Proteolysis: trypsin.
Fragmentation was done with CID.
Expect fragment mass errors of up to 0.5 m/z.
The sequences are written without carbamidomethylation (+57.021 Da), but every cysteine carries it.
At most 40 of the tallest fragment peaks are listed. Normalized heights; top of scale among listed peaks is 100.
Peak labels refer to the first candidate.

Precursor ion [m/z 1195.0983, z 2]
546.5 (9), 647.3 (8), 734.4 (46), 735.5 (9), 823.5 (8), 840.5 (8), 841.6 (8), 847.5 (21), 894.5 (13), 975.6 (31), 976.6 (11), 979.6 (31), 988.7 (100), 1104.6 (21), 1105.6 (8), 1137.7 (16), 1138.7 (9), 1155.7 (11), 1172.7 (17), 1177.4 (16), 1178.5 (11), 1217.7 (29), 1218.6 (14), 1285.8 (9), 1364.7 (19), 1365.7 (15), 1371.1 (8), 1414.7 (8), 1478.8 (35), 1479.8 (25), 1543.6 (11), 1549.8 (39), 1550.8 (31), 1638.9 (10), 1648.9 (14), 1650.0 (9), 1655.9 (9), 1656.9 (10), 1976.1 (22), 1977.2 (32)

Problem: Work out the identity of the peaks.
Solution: 988.7 = y17^2 | 734.4 = y6 | 1549.8 = y13 | 1478.8 = y12 | 1977.2 = y17 iso1 | 1550.8 = y13 iso1 | 975.6 = y8 | 979.6 = y17-18^2 | 1217.7 = y10 | 1479.8 = y12 iso1 | 1976.1 = y17 | 1104.6 = y9 | 847.5 = y7 | 1364.7 = y11 | 1172.7 = b11 | 1365.7 = y11 iso1 | 1218.6 = y10 iso1 | 1648.9 = y14 | 894.5 = b9-17 | 976.6 = y8 iso1 | 1638.9 = b15-17 | 1656.9 = b15 iso1 | 546.5 = y4 | 1650.0 = y14 iso1 | 1655.9 = b15 | 1285.8 = b12 | 735.5 = y6 iso1 | 1105.6 = y9 iso1 | 823.5 = b8-17 | 647.3 = y5 | 1414.7 = b13 | 840.5 = b8

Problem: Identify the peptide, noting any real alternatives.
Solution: NGLEPTEVANFLEQLSTEIER, probability 0.99